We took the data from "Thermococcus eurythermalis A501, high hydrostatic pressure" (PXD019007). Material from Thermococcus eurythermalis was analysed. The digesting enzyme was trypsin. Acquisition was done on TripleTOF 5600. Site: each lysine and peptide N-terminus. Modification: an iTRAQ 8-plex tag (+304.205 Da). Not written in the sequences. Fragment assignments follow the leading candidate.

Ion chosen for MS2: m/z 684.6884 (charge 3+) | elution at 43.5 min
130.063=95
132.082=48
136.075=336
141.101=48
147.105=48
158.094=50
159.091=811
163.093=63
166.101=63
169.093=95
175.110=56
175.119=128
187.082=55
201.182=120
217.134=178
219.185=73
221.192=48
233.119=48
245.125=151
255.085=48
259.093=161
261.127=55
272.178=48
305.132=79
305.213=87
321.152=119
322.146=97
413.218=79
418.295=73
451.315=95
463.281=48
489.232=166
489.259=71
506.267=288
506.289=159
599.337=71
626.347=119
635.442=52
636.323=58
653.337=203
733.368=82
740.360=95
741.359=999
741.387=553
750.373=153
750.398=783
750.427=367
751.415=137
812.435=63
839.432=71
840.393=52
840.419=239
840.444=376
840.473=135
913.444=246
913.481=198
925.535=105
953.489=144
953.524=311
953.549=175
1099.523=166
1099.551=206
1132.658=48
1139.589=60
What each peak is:
175.119: y1 +R
506.267: y4 +PAY
653.337: y5 +F
750.398: y6 +P
913.444: y7 +Y
1099.523: y8 +W
463.281: b2 +GT
626.347: b3 +Y
741.359: b4 +D
840.444: b5 +V
953.524: b6 +L
1139.589: b7 +W
158.094: y1-NH3
321.152: y2-NH3
245.125: y4-NH3 2+
636.323: y5-NH3
733.368: y6-NH3
413.218: int(PFPA)
136.075: immonium Y
159.091: immonium W
305.213: cleaved tag
Rank 1: GTYDVLWYPFPAYR
Estimated confidence: 99%
Other contenders: none
Modified residues: only the fixed ones
Intensity explained: 53%
Cleavages seen: 10 of 13
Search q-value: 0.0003
Observed mass: 2051.043 Da
Order not fixed by the main ion series: G1-T2, P11-Y13